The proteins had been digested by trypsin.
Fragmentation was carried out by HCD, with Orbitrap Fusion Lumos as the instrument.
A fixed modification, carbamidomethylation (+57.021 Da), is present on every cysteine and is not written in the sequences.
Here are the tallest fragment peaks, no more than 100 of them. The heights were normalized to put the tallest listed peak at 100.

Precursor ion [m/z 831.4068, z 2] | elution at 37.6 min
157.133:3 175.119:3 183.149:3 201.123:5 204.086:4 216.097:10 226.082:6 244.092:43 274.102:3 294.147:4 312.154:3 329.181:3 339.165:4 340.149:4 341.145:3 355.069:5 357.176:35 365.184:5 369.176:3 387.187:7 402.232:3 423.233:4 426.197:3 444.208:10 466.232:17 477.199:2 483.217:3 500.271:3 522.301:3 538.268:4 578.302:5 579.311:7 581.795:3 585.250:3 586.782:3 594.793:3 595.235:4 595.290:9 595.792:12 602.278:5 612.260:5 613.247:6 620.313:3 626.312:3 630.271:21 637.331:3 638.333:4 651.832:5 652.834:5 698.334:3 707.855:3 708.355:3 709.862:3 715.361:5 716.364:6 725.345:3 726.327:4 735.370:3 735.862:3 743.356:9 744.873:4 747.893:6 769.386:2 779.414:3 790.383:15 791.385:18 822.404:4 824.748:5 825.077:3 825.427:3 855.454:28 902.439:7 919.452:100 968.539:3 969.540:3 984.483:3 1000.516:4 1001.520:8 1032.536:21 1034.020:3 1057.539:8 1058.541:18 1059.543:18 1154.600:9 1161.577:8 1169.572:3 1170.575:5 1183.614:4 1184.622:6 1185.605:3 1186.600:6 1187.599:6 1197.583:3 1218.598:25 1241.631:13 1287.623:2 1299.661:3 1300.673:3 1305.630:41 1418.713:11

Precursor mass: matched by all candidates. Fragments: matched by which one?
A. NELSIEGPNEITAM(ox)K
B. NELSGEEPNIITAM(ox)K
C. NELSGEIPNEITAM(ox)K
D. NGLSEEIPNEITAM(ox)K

Answer C: NELSGEIPNEITAM(ox)K.

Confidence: very strong
What each peak is:
294.147 → y2
365.184 → y3
466.232 → y4
579.311 → y5
708.355 → y6
822.404 → y7
919.452 → y8
1032.536 → y9
1161.577 → y10
1218.598 → y11
1305.630 → y12
1418.713 → y13
709.862 → y13++
244.092 → b2
357.176 → b3
444.208 → b4
630.271 → b6
743.356 → b7
402.232 → y4-CH4SO
855.454 → y8-CH4SO
968.539 → y9-CH4SO
1154.600 → y11-CH4SO
1241.631 → y12-CH4SO
1287.623 → y12-H2O
226.082 → b2-H2O
339.165 → b3-H2O
340.149 → b3-NH3
426.197 → b4-H2O
483.217 → b5-H2O
612.260 → b6-H2O
613.247 → b6-NH3
725.345 → b7-H2O
726.327 → b7-NH3
216.097 → a2
329.181 → a3
602.278 → a6
715.361 → a7
201.123 → int. LS
274.102 → int. SGE
341.145 → int. PNE
387.187 → int. ELSG
626.312 → int. PNEITA
969.540 → y9-CH4SO isotope